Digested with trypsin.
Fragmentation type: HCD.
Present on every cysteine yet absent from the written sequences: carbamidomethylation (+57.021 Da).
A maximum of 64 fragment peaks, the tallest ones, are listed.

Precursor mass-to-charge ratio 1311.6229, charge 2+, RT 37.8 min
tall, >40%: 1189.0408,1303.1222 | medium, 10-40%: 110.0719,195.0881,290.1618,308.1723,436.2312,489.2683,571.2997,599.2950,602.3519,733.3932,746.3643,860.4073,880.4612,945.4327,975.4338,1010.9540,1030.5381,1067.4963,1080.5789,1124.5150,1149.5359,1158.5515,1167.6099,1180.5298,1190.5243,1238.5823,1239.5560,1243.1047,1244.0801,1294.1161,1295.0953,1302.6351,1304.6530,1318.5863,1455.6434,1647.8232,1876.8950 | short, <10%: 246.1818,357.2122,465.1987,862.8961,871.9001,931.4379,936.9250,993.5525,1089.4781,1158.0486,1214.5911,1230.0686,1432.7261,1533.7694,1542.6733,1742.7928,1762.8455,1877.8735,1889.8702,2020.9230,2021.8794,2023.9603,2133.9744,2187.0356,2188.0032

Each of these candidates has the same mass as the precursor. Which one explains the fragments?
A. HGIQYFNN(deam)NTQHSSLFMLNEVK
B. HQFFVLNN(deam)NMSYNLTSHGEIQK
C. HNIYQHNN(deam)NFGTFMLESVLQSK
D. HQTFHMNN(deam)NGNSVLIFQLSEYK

Select A (HGIQYFNN(deam)NTQHSSLFMLNEVK). Ion types: b and y; matched: 40 for A, 2 for B, 2 for C and 2 for D.

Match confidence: 99%
Fragment annotation: 110.0719 = immonium H, 195.0881 = b2, 246.1818 = y2, 290.1618 = b3-18, 308.1723 = b3, 357.2122 = y3-18, 436.2312 = b4, 489.2683 = y4, 571.2997 = a5, 599.2950 = b5, 602.3519 = y5, 733.3932 = y6, 746.3643 = b6, 860.4073 = b7, 862.8961 = b15-18^2+, 871.9001 = b15^2+, 880.4612 = y7, 936.9250 = b16-17^2+, 945.4327 = b16^2+, 975.4338 = b8, 993.5525 = y8, 1010.9540 = b17^2+, 1067.4963 = b18^2+, 1080.5789 = y9, 1089.4781 = b9, 1124.5150 = b19^2+, 1149.5359 = y19-17^2+, 1158.0486 = y19^2+, 1158.5515 = y19^2+ isotope, 1167.6099 = y10, 1180.5298 = b20-17^2+, 1189.0408 = b20^2+, 1190.5243 = b10, 1214.5911 = y20^2+, 1230.0686 = b21-17^2+, 1238.5823 = b21^2+, 1243.1047 = y21^2+, 1303.1222 = prec-17^2+, 1318.5863 = b11, 1432.7261 = y12, 1455.6434 = b12, 1533.7694 = y13, 1542.6733 = b13, 1647.8232 = y14, 1742.7928 = b15, 1762.8455 = y15, 1876.8950 = y16, 1889.8702 = b16, 2023.9603 = y17, 2133.9744 = b18, 2187.0356 = y18